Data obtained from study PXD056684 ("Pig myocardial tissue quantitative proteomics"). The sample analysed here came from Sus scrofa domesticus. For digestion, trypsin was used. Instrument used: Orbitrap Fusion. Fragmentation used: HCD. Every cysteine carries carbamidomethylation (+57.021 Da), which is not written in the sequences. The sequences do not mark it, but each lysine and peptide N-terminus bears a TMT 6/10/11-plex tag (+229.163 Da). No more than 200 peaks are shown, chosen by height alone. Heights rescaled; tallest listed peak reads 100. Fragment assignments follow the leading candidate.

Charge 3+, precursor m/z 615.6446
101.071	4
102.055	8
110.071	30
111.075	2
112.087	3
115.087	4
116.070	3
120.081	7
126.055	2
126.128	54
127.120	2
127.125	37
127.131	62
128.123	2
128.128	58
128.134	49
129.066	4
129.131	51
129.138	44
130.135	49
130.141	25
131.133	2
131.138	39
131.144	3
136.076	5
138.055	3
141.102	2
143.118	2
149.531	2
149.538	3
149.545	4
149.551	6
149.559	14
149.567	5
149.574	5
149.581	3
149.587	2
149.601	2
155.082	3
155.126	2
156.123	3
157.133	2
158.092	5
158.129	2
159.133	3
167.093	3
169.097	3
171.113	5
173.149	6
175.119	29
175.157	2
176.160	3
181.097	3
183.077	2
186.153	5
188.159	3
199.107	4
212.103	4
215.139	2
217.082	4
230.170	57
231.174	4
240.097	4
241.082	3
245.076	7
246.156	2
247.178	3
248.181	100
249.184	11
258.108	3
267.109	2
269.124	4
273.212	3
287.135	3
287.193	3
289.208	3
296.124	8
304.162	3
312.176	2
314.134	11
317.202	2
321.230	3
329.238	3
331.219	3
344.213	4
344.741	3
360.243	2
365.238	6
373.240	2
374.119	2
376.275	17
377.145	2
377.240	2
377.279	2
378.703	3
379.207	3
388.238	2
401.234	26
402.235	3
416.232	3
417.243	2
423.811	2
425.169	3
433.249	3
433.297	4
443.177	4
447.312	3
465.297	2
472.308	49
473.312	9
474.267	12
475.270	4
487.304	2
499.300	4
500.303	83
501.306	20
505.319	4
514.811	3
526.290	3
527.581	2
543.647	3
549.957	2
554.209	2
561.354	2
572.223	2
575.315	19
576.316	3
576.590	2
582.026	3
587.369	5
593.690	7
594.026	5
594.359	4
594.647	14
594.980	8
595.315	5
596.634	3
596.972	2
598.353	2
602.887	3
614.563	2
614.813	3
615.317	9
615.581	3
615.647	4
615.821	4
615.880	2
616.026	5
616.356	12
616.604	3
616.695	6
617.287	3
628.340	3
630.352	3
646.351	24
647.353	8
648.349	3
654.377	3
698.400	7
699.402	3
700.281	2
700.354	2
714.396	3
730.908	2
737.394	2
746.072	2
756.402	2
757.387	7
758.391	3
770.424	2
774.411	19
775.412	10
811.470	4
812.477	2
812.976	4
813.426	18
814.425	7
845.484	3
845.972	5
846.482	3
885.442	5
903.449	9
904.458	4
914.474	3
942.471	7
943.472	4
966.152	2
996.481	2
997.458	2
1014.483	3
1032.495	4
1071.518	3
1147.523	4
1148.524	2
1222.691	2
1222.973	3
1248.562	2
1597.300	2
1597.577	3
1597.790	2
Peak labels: 101.071 -> Imm-Q, 102.055 -> Imm-E, 112.087 -> Imm-R-NH3, 126.128 -> tag reporter, 127.120 -> tag reporter, 127.125 -> tag reporter, 127.131 -> tag reporter, 128.123 -> tag reporter, 128.128 -> tag reporter, 128.134 -> tag reporter, 129.131 -> tag reporter, 129.138 -> tag reporter, 130.135 -> tag reporter, 130.141 -> tag reporter, 131.133 -> tag reporter, 131.138 -> tag reporter, 131.144 -> tag reporter, 158.092 -> y1-NH3, 175.119 -> y1, 230.170 -> tag ion, 231.174 -> tag ion iso1, 287.135 -> y2-NH3, 287.193 -> b1, 296.124 -> int PTD-H2O, 304.162 -> y2, 314.134 -> int PTD, 344.213 -> b2, 373.240 -> a3, 374.119 -> int DEE, 378.703 -> y7-H2O++, 379.207 -> y7-H2O++ iso1, 401.234 -> b3, 402.235 -> b3 iso1, 417.243 -> y3, 443.177 -> int PTDE, 472.308 -> a4, 473.312 -> a4 iso1, 474.267 -> y4, 475.270 -> y4 iso1, 500.303 -> b4, 501.306 -> b4 iso1, 572.223 -> int PTDEE, 575.315 -> y5, 576.316 -> y5 iso1, 615.647 -> prec+++, 628.340 -> y6-H2O, 646.351 -> y6, 647.353 -> y6 iso1, 698.400 -> b6, 699.402 -> b6 iso1, 700.281 -> int PTDEEQ, 756.402 -> y7-H2O, 757.387 -> y7-NH3, 758.391 -> y7-NH3 iso1, 774.411 -> y7, 775.412 -> y7 iso1, 813.426 -> b7, 814.425 -> b7 iso1, 885.442 -> y8-H2O, 903.449 -> y8, 904.458 -> y8 iso1, 914.474 -> a8, 942.471 -> b8, 943.472 -> b8 iso1, 1014.483 -> y9-H2O, 1032.495 -> y9, 1071.518 -> b9, 1147.523 -> y10, 1148.524 -> y10 iso1, 1248.562 -> y11
Best hit: GGGVPTDEEQATGLER
Estimated probability: 99%
Modified residues: only the fixed ones | Elemental formula: C73[13C]4H126N21[15N]O30 | Intensity explained: 63% | Cleavages seen: 15 of 15 | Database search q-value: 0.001 | Measured neutral mass: 1843.912 Da | Order taken from the database: none